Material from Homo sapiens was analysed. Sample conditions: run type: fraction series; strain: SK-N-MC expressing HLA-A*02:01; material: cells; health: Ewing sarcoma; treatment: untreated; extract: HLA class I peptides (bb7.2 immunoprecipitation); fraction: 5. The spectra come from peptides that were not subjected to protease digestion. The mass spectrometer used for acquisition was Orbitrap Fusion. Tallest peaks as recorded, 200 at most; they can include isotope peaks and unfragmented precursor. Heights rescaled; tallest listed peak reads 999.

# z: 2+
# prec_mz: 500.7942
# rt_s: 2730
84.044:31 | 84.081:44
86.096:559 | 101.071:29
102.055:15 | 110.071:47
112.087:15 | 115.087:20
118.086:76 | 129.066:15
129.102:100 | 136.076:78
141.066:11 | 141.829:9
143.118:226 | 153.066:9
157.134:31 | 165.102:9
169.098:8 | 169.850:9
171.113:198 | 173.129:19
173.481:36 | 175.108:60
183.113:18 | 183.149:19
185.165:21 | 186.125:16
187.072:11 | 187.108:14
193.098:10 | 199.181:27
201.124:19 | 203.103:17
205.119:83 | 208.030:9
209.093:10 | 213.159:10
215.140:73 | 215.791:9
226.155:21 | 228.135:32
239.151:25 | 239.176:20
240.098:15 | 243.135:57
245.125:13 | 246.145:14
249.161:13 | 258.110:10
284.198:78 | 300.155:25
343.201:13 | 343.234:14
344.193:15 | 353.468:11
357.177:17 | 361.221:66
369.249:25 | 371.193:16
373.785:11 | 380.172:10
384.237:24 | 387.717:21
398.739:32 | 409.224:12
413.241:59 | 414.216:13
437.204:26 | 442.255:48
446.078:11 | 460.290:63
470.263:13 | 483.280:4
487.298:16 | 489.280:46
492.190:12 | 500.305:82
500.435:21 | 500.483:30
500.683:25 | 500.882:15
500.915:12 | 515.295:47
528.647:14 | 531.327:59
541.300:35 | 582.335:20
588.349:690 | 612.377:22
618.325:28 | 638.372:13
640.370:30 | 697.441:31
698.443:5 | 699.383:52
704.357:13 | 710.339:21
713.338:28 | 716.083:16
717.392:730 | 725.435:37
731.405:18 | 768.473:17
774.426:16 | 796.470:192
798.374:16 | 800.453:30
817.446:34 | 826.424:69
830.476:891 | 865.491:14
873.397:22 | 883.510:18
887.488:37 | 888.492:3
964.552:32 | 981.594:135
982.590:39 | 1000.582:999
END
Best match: AVIEGAVRSV [0.99]
Modifications: none | Chemical formula: C43H77N13O14 | Monoisotopic mass: 999.5713 Da | Mass error: +2.5 ppm | Bond coverage: 8 of 9 | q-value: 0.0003 | Measured neutral mass: 999.574 Da | Stretches of unproven order: A1-V2
Fragment annotation: 1000.582 (p) | 830.476 (y8) | 717.392 (y7) | 588.349 (y6) | 86.096 (Imm-L/I) | 143.118 (a2) | 171.113 (b2) | 796.470 (b8) | 205.119 (y2) | 284.198 (b3) | 118.086 (y1) | 215.140 (int(IE-CO)) | 361.221 (y3) | 460.290 (y4) | 413.241 (b4) | 531.327 (y5) | 243.135 (int(IE)) | 699.383 (y7-H2O) | 442.255 (b9^2) | 541.300 (b6) | 228.135 (int(GAV)) | 398.739 (b8^2) | 84.044 (Imm-E-H2O) | 640.370 (b7) | 101.071 (int(GA-CO)) | 300.155 (int(IEG)) | 384.237 (int(GAVR)) | 612.377 (a7) | 185.165 (int(VI-CO)) | 883.510 (b9) | 768.473 (a8) | 357.177 (int(EGAV)) | 371.193 (int(IEGA)) | 129.066 (int(GA)) | 102.055 (Imm-E) | 112.087 (Imm-R-NH3) | 344.193 (y3-NH3) | 240.098 (int(EGA-H2O)) | 187.108 (y2-H2O) | 865.491 (b9-H2O) | 470.263 (b5) | 187.072 (int(EG)) | 213.159 (int(VI)) | 258.110 (int(EGA))